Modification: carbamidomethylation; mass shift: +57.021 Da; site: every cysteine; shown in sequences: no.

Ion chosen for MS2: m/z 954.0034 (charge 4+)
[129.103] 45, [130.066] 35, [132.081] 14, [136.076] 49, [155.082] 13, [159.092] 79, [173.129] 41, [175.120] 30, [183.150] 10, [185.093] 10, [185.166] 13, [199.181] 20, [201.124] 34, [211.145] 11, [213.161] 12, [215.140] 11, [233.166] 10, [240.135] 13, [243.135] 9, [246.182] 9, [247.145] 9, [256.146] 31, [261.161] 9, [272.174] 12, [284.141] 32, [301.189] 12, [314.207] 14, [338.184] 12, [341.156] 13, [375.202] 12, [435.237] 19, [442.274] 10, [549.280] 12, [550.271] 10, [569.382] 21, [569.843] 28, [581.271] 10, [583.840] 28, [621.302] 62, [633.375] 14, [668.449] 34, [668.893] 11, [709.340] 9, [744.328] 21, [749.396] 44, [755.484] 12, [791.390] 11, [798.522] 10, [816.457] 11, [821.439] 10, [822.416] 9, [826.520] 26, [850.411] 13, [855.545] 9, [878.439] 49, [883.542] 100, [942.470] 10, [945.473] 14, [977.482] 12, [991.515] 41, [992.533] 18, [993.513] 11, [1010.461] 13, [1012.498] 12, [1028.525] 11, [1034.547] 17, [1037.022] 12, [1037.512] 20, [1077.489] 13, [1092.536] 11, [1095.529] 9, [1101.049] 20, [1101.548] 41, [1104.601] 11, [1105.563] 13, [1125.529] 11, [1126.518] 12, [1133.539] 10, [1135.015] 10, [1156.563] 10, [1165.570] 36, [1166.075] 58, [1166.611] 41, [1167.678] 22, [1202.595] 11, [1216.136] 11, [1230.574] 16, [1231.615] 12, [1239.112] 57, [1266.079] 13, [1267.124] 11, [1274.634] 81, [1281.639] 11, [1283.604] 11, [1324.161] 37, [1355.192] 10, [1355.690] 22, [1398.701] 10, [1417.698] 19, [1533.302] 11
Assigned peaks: 175.120 (y1+), 272.174 (y2+), 435.237 (y3+), 621.302 (y5+), 749.396 (y6+), 375.202 (y6++), 878.439 (y7+), 991.515 (y8+), 1104.601 (y9+), 993.513 (y16++), 1037.022 (y17++), 1101.049 (y18++), 1165.570 (y19++), 1239.112 (y20++), 1274.634 (y21++), 1324.161 (y22++), 977.482 (y24+++), 569.382 (b5+), 668.449 (b6+), 755.484 (b7+), 826.520 (b8+), 883.542 (b9+), 442.274 (b9++), 583.840 (b11++), 633.375 (b12++), 668.893 (b13++), 1216.136 (b22++), 1355.192 (b24++), 1092.536 (y18-NH3++), 1156.563 (y19-H2O++), 798.522 (a8+), 855.545 (a9+), 155.082 (int GP), 173.129 (int SI-CO), 185.166 (int IV-CO), 201.124 (int SI), 213.161 (int IV), 215.140 (int LE-CO), 233.166 (int FI-CO), 243.135 (int LE), 256.146 (int PW-CO), 261.161 (int FI), 284.141 (int PW), 314.207 (int SII), 136.076 (immonium Y), 159.092 (immonium W), 1101.548 (y18++ 13C), 1166.075 (y19++ 13C), 1355.690 (b24++ 13C)
Candidates:
* VRSIIVSAGPWVAFEQSNFRGEMFILEKGEYPR (confidence 90%)
PTMs: none
Formula: C175H266N46O48S
Bonds covered: 21 of 32
Measured neutral mass: 3811.984 Da

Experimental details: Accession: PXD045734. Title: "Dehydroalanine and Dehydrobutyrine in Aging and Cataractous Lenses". The sample was obtained from Homo sapiens. Experimental condition: material: lens fiber cells; extract: urea-soluble fraction. The enzyme used for digestion was trypsin. Spectra from Q Exactive, fragmentation method HCD.